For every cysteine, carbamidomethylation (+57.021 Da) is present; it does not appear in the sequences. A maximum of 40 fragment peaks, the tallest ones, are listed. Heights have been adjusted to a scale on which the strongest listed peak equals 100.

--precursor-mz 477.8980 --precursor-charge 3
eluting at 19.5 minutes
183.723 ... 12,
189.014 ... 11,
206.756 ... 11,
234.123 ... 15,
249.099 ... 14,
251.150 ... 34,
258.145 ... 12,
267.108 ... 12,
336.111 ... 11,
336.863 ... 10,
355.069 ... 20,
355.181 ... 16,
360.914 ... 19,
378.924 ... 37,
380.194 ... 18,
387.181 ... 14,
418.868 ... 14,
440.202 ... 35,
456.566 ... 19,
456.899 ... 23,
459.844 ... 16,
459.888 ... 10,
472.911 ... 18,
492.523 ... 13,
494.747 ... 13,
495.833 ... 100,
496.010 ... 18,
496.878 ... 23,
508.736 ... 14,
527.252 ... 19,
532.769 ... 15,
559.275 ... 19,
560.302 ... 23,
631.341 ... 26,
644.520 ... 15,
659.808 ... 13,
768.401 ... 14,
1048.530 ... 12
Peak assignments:
560.30 → y6
631.34 → y7
768.40 → y8
659.81 → y12++
440.20 → y12+++
251.15 → b2
380.19 → b3
258.15 → y2-H2O
456.57 → precursor-CH4SO+++
456.90 → precursor-CH4SO+++ 13C
Likeliest peptide: LHEHM[Oxidation]HAGGGLEK - almost certain, 99%
Monoisotopic mass: 1430.6725 Da; Precursor mass error: -0.2 ppm; Bonds covered: 6 of 12; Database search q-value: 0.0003; Source protein: Dynamin-like GTPase MGM1, mitochondrial (MGM1, G0SGC7); Protein positions: 861-873; Organism: Chaetomium thermophilum; Observed mass: 1430.672 Da; Order not fixed by the main ion series: H4-M5, G8-K13

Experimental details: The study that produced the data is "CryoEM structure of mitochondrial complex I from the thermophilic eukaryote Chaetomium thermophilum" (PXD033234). Source species: Thermochaetoides thermophila. Conditions of this sample: material: purified mitochondrial complex I. Digestion: trypsin. Run on Orbitrap Fusion Lumos, fragmented with HCD.